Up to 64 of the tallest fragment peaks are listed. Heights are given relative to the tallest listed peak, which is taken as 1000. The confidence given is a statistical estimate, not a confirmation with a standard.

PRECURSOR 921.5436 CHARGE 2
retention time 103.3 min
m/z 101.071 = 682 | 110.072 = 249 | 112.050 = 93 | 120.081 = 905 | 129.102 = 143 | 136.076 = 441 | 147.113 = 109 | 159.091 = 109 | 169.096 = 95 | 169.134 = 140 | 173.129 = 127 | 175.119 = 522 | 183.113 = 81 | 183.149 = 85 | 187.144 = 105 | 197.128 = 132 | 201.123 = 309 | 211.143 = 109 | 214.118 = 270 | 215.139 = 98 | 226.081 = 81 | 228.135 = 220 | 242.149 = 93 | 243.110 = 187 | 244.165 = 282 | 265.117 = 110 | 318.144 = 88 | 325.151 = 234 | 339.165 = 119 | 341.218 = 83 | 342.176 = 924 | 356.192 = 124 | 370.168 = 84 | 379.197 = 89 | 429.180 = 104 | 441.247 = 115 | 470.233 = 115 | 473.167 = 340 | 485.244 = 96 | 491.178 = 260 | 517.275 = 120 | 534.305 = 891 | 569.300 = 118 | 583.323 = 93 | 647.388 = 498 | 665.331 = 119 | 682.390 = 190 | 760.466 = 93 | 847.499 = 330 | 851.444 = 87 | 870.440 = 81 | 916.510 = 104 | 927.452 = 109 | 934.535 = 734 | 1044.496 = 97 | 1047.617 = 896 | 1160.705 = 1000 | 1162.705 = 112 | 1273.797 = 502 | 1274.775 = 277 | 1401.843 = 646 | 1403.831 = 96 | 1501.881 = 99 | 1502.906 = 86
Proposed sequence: VNQVQIILSSILPYVR
Reliability: 0.99
Theoretical neutral mass: 1841.0775 Da
Share of listed intensity explained: 68%
Bonds covered: 12 of 15
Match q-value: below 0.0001
Source protein: Serine/threonine-protein phosphatase PP2A 65 kDa regulatory subunit (Pp2A-29B, P36179)
Marked peaks: y1 (175.119), y4 (534.305), y5 (647.388), y6 (760.466), y7 (847.499), y8 (934.535), y9 (1047.617), y10 (1160.705), y11 (1273.797), y12 (1401.843), b2 (214.118), b3 (342.176), b4 (441.247), b5 (569.300), b6 (682.390), y4-NH3 (517.275), y8-H2O (916.510), b3-NH3 (325.151), internal LS-CO (173.129), internal LS-H2O (183.113), internal LP-CO (183.149), internal LS (201.123), internal LP (211.143), internal QV (228.135), internal QI (242.149), internal NQ (243.110), internal VQI (341.218), internal QVQ (356.192), internal NQVQ (470.233), immonium Q (101.071), immonium Y (136.076)

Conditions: The analysed material came from Drosophila melanogaster. Proteolysis: trypsin. Measured on Q Exactive (HCD).